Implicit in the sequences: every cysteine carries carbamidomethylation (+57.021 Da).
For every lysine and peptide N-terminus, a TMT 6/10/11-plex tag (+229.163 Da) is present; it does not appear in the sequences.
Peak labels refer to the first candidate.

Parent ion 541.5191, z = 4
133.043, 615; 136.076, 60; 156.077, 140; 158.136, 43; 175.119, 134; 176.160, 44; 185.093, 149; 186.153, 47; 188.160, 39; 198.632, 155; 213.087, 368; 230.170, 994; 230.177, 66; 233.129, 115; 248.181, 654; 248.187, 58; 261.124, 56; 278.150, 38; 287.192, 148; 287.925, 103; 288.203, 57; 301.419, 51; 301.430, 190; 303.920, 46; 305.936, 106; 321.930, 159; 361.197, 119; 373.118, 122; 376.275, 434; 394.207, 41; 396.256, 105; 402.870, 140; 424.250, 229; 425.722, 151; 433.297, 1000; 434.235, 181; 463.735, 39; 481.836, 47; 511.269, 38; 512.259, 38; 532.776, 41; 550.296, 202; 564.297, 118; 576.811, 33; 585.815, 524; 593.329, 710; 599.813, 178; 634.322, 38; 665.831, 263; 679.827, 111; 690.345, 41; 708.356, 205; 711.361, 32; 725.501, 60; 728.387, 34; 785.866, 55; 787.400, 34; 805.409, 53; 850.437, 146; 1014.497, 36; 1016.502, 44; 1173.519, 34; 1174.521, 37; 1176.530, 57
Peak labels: 376.275 y_1 +K, 433.297 y_2 +G, 593.329 y_3 +C, 708.356 y_4 +D, 805.409 y_5 +P, 287.192 b_1 +G, 424.250 b_2 +H, 711.361 b_5 +TGE, 434.235 b_6^2+ +R, 564.297 b_8^2+ +PY, 599.813 b_9^2+ +A, 679.827 b_10^2+ +C, 785.866 b_12^2+ +PD, 690.345 y_4-H2O, 787.400 y_5-H2O, 850.437 b_6-NH3, 425.722 b_6-NH3^2+, 396.256 a_2, 373.118 int CPD, 133.043 immonium C(cam), 136.076 immonium Y, 230.170 whole tag
Candidate sequences:
  GHTGERPYACPDCGK, 0.99
Bonds covered: 11 of 14
Residues whose order the peaks leave open: T3-E5, P7-Y8

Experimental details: Taxon: Mus musculus. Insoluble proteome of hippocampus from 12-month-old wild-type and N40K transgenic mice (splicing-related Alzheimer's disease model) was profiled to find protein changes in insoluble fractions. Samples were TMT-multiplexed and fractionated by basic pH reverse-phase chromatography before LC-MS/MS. Experimental condition: run type: fraction series; material: hippocampus; time: 12 months of age; extract: RIPA-insoluble fraction (8 M urea, 2% SDS); tmt mix: wild type and N40K transgenic; fraction: 33. Digest: trypsin. MS instrument: Q Exactive HF | fragmentation: HCD.